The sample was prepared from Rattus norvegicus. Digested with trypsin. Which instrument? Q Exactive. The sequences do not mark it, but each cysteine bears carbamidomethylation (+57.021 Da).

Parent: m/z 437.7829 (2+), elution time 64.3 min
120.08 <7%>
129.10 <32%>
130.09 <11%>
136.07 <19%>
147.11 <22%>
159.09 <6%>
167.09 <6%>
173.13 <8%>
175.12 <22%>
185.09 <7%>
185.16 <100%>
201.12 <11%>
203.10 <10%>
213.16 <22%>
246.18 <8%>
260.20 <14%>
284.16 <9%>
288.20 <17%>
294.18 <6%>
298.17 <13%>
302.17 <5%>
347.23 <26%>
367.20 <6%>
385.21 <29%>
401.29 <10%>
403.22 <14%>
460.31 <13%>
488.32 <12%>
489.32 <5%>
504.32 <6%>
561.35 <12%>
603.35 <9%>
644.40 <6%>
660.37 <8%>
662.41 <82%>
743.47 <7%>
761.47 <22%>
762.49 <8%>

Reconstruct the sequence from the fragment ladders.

For the precursor at m/z 437.7829 in charge state 2+, the neutral mass is 873.551 Da.

y ladder (C-terminus first), start = water + proton (19.018):
y1 147.11: +128.09 = K
y2 260.20: +113.09 = L/I
y3 347.23: +87.03 = S
y4 460.31: +113.08 = L/I
y5 561.35: +101.04 = T
y6 662.41: +101.06 = T
y7 761.47: +99.06 = V
Remainder from the last y ion to MH+: 113.09 = L/I

Match: IVTTLSIK, calculated mass 873.554 Da. Note that the steps do not separate L from I.

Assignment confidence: 0.99
Labelled peaks: 129.10: y_1-H2O; 130.09: y_1-NH3; 147.11: y_1; 173.13: int(VT-CO); 185.09: int(TT-H2O); 185.16: a_2; 201.12: int(VT); 203.10: int(TT); 213.16: b_2; 260.20: y_2; 284.16: int(VTT-H2O); 302.17: int(VTT); 347.23: y_3; 403.22: int(TTLS); 460.31: y_4; 561.35: y_5; 644.40: y_6-H2O; 662.41: y_6; 743.47: y_7-H2O; 761.47: y_7